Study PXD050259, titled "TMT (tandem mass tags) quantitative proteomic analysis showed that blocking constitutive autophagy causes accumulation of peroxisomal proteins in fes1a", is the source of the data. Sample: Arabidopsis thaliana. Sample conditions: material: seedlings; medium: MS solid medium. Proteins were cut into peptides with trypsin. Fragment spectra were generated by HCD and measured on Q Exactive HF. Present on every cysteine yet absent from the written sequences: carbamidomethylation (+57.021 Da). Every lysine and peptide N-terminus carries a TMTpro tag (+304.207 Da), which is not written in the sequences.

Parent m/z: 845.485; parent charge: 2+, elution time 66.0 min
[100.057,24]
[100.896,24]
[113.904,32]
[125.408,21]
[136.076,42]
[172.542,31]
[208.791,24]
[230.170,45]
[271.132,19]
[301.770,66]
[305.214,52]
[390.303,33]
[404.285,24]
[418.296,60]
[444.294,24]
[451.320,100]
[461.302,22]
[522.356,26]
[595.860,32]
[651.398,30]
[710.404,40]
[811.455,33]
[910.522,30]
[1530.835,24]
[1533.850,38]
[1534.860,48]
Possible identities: {"LYETVEEAK": "99%"}
PTMs: only the fixed ones | Molecular formula: C64[13C]14H126N12[15N]4O24 | Monoisotopic mass: 1688.9482 Da | Backbone bonds with an ion: 7 of 8 | Measured neutral mass: 1688.955 Da | Order taken from the database: Y2-E3
Ions assigned: 136.076 [imm(Y)]; 305.214 [whole tag]; 390.303 [a1]; 418.296 [b1]; 451.320 [y1]; 522.356 [y2]; 651.398 [y3]; 710.404 [b3]; 811.455 [b4]; 910.522 [b5]